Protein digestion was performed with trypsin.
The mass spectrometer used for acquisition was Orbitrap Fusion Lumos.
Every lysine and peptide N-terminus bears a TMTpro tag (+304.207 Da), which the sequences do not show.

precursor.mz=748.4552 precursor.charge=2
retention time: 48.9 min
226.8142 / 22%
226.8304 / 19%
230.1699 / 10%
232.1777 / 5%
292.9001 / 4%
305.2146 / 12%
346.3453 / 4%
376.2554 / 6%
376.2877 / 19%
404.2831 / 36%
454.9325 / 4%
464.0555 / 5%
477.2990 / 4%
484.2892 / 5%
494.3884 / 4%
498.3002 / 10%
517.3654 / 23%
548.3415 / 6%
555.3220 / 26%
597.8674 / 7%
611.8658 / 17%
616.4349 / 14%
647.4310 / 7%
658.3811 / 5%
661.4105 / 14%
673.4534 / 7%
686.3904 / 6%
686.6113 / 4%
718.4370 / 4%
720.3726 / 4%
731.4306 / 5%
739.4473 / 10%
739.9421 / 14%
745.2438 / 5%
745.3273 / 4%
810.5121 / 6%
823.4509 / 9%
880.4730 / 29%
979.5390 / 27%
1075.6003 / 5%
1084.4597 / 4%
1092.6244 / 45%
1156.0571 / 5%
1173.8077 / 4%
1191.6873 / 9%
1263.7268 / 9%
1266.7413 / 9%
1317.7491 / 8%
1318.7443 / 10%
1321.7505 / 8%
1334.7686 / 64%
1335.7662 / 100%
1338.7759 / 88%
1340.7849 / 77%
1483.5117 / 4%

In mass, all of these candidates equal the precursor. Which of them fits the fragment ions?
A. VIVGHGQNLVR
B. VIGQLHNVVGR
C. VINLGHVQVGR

Option A, VIVGHGQNLVR.

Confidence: 99%
Ion assignments:
ion	m/z
intact tag	305.21
a1	376.29
b1	404.28
y4-17	484.29
b7(2+)	498.30
b2	517.37
b8(2+)	555.32
b9(2+)	611.87
b3	616.43
b4	673.45
y6	686.39
prec-18(2+)	739.45
prec-17(2+)	739.94
b5	810.51
y7	823.45
y8	880.47
y9	979.54
y10-17	1075.60
y10	1092.62